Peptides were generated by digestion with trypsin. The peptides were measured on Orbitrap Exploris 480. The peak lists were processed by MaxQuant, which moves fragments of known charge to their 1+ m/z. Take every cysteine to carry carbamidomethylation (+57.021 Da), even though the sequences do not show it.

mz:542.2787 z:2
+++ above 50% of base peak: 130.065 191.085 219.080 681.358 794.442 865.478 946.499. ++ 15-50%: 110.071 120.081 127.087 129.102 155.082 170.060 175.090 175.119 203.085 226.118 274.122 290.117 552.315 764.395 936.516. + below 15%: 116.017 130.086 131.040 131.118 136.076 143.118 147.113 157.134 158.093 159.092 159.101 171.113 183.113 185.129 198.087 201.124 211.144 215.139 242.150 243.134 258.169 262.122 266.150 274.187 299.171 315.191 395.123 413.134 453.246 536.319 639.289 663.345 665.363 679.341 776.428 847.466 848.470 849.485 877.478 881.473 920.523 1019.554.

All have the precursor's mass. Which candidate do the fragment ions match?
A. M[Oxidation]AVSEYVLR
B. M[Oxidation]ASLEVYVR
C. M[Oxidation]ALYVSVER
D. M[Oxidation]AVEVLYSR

Chosen: B (M[Oxidation]ASLEVYVR).

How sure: 0.99
Labelled peaks:
136.076: immonium Y
155.082: b2-CH4SO+
158.093: y1-NH3+
175.119: y1+
191.085: a2+
219.080: b2+
274.187: y2+
536.319: y4+
665.363: y5+
847.466: y7-H2O+
848.470: y7-H2O+ iso1
865.478: y7+
936.516: y8+